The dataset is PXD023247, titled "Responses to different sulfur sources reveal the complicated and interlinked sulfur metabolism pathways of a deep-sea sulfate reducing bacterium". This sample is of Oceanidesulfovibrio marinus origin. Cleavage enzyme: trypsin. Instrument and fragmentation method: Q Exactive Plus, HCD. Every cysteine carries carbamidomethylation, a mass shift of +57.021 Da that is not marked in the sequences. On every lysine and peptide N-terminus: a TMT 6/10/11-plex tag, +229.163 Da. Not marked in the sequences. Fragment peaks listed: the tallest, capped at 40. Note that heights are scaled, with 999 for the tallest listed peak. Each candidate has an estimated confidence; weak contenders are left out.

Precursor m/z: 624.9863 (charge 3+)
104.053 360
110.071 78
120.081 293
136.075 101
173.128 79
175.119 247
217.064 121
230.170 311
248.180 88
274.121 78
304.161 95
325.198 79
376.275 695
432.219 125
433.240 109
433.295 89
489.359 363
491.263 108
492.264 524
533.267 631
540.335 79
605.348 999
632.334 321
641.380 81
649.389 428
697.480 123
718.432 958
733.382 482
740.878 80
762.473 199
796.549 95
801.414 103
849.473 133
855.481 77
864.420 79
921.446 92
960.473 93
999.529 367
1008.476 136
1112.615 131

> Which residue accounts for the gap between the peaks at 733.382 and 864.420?
A residue mass of 131.040, that of methionine (M), matches the observed gap of 131.038.

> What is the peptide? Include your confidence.
FDIIM(ox)SGMTVTQER
Reliability: confident, 99%

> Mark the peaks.
  605.348 b3
  718.432 b4
  533.267 y4
  492.264 b2
  733.382 y6
  104.053 imm M
  632.334 y5
  230.170 intact tag
  120.081 imm F
  175.119 y1
  1008.476 y9
  432.219 y3
  304.161 y2
  921.446 y8
  864.420 y7

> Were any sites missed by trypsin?
Missed sites: 0.

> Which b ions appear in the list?
b2, b3 and b4.